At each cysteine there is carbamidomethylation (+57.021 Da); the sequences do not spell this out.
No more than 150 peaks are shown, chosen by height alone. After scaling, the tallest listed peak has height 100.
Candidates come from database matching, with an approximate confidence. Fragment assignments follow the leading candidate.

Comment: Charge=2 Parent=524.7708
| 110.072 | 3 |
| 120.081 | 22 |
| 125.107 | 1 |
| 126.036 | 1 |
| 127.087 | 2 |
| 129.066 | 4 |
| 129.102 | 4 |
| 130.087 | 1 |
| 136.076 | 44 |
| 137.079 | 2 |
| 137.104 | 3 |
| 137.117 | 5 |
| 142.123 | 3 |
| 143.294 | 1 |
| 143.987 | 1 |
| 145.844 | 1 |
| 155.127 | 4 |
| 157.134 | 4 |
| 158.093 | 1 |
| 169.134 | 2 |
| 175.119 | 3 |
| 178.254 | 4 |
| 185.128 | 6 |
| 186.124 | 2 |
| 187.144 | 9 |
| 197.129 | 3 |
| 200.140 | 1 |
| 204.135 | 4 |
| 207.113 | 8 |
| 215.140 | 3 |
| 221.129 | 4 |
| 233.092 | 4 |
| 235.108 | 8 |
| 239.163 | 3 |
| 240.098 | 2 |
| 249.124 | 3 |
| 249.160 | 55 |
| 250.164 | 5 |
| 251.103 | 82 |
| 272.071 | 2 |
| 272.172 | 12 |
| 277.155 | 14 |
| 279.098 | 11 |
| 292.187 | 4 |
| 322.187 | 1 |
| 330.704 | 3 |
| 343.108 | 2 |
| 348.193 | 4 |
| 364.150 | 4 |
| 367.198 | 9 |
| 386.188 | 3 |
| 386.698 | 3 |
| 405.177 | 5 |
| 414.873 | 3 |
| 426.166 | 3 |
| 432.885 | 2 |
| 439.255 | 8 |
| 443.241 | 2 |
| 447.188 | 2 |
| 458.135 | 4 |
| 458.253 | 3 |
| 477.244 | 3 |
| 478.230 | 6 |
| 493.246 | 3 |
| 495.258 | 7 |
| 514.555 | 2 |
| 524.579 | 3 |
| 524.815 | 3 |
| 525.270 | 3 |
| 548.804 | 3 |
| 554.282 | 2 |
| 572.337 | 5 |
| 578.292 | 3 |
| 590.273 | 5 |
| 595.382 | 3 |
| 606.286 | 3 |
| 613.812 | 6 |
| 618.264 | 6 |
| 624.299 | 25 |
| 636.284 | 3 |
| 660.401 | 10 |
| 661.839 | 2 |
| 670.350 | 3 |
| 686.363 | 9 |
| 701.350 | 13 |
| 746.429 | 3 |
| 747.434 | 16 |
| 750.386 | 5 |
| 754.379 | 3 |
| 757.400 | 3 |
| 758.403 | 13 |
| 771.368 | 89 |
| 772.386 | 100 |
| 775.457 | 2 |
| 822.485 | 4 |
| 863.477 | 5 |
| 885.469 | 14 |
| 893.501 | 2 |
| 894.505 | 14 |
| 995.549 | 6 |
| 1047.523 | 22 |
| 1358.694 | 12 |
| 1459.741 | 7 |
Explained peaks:
155.127: y(1) +K(+8)
292.187: y(2) +H
439.255: y(3) +F
554.282: y(4) +D
701.350: y(5) +F
772.386: y(6) +A
386.698: y(6)++
885.469: y(7) +I
443.241: y(7)++
277.155: b(2) +YI
348.193: b(3) +A
495.258: b(4) +F
137.117: y(1)-H2O
754.379: y(6)-H2O
249.160: a(2)
110.072: imm H
120.081: imm F
136.076: imm Y
137.079: imm Y M+1
250.164: a(2) M+1
Top candidate: YIAFDFHK(+8) 99%
Molecular formula: C46[13C]6H69N9[15N]2O12; Precursor error: +0.1 ppm; Intensity explained: 36%; Residues the ladder does not order: none

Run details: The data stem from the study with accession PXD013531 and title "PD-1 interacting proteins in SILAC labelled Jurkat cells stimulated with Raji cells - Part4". organism=Homo sapiens. Jurkat-PD-1-OST cells mixed with SILAC heavy (Lys8/Arg10) Raji cells plus SEE, lysed in n-dodecyl-β-maltoside, Strep-Tactin affinity purification, trypsin digestion; Orbitrap Fusion Lumos HCD data-dependent acquisition. Experimental condition: strain: Jurkat T cells with heavy-labelled Raji B cells; material: PD-1-OST affinity-purified complexes from cell lysate; extract: Strep-Tactin affinity purification. The digestion used trypsin. MS/MS acquired on Orbitrap Fusion Lumos. Fragment peaks have been charge-reduced to 1+ wherever their charge could be determined.